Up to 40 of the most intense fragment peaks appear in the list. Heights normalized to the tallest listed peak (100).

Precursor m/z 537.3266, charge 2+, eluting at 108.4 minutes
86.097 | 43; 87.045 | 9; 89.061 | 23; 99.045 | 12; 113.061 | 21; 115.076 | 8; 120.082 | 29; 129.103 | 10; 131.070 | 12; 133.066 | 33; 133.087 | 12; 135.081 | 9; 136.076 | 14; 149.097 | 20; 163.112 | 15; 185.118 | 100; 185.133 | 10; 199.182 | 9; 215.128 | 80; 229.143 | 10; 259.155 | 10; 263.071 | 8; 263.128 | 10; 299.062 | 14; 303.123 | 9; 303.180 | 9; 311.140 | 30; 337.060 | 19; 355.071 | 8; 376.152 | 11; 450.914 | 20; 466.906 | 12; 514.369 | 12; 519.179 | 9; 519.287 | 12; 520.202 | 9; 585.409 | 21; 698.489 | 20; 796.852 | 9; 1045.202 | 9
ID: M[+15.9949]DLLALLLR
Certainty: 98%
Precursor mass error: +6.7 ppm; Matched intensity: 16%; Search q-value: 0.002; Source protein: Protein ECM30 (ECM30, Q06673); Observed mass: 1072.639 Da
Annotation: Imm-L/I at 86.10; y5 at 585.41; y6 at 698.49; y4 at 514.37; b3 at 376.15; b2 at 263.07

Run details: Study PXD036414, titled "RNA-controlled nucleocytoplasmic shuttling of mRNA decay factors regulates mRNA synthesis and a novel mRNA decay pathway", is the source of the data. This one is from Saccharomyces cerevisiae. Recorded for this sample: treatment: anti-FLAG pull-down (bait Xrn1-FLAG); extract: SDS-PAGE in-gel tryptic digest. Digestion protease: trypsin. Spectra from Q Exactive, fragmentation method HCD.